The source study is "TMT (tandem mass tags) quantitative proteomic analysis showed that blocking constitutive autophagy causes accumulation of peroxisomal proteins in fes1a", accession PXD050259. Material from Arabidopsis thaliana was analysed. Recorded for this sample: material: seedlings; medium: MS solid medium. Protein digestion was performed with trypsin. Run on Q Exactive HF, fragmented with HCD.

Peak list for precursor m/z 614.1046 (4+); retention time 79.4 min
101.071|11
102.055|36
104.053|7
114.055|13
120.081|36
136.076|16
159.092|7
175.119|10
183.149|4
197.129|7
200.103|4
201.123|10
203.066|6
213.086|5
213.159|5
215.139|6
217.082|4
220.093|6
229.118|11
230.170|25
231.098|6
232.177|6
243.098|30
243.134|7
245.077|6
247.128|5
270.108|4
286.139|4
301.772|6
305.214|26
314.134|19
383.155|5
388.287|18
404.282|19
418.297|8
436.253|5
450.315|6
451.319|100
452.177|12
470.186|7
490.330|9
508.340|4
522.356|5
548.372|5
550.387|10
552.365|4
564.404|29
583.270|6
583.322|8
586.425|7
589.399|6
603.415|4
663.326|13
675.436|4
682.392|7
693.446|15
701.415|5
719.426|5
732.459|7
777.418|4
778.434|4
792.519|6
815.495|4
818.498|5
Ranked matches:
1) [+42.0106]-AEASSLVGK[+304.2071]LETEVEIK[+304.2071], 0.90
Matched intensity: 45%
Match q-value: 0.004
Precursor neutral mass: 2452.389 Da
Stretches of unproven order: S4-E13
Identified fragments:
* 102.055 = imm(E)
* 114.055 = b1
* 243.098 = b2
* 286.139 = a3
* 305.214 = tag ion
* 314.134 = b3
* 383.155 = b4-H2O
* 451.319 = y1
* 470.186 = b5-H2O
* 564.404 = y2
* 583.270 = b6-H2O
* 589.399 = VGK[+304.2071] internal
* 603.415 = GK[+304.2071]L internal
* 675.436 = y3-H2O
* 693.446 = y3
* 732.459 = GK[+304.2071]LE internal
* 792.519 = y4